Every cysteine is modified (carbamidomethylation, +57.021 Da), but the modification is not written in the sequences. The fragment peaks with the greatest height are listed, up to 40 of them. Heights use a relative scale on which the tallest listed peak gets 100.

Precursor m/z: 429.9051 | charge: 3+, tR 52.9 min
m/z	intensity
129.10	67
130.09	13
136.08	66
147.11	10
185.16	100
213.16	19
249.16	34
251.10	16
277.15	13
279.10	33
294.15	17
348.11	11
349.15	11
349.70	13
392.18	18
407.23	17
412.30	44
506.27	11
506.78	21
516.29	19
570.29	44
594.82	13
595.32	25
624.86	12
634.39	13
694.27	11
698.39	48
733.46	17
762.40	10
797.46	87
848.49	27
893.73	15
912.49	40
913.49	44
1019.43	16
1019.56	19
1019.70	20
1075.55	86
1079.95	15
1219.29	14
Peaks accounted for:
147.11,y(1) +K
294.15,y(2) +M[Oxidation]
407.23,y(3) +L
570.29,y(4) +Y
698.39,y(5) +K
349.70,y(5)^2
797.46,y(6) +V
912.49,y(7) +D
1075.55,y(8) +Y
594.82,y(9)^2 +I
213.16,b(2) +VI
129.10,y(1)-H2O
130.09,y(1)-NH3
634.39,y(5)-CH4SO
733.46,y(6)-CH4SO
848.49,y(7)-CH4SO
185.16,a(2)
249.16,int(IY-CO)
251.10,int(YD-CO)
277.15,int(IY)
279.10,int(YD)
392.18,int(IYD)
136.08,imm(Y)
913.49,y(7) isotope
Proposed peptide: VIYDVKYLM[Oxidation]K
Estimated confidence: confident, 99%
Runners-up: none close
Mass error: -0.8 ppm; Cleavages seen: 9 of 9; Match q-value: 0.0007; Protein match: CCR4-NOT transcription complex subunit 7 (CNOT7, Q9UIV1); Protein positions: 191-200; Measured neutral mass: 1286.693 Da; Order not fixed by the main ion series: none

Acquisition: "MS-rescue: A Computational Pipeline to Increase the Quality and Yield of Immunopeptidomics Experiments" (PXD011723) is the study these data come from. In terms of species, the sample is from Homo sapiens. Measurement was carried out with no protease digestion. Instrument of acquisition: Orbitrap Fusion Lumos.